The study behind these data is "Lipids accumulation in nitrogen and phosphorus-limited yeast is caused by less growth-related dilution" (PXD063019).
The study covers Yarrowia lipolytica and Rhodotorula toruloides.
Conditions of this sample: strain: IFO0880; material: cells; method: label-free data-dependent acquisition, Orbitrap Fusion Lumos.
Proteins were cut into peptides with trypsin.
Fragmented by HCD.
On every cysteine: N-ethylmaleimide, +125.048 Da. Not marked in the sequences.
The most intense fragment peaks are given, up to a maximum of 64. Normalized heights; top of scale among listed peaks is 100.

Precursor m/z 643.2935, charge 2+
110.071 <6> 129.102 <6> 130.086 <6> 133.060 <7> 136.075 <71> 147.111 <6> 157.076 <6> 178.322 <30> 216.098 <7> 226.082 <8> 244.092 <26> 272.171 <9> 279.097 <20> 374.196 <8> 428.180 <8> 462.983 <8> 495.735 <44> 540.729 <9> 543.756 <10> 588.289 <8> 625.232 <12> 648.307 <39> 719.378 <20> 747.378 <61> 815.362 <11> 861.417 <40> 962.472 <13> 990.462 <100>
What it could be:
1. RAEQYVNEYN, 0.99
Modified residues: none
Formula: C55H80N16O20
Theoretical neutral mass: 1284.5735 Da
Explained intensity: 78%
Bond coverage: 5 of 9
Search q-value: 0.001
Order taken from the database: R1-Y5
Peak annotations: 133.060 is y1, 136.075 is imm(Y), 216.098 is int. NE-28, 226.082 is int. NE-18, 244.092 is int. NE, 279.097 is y2-17, 374.196 is b6^2, 495.735 is b8^2, 648.307 is b5, 719.378 is a6, 747.378 is b6, 861.417 is b7, 962.472 is a8, 990.462 is b8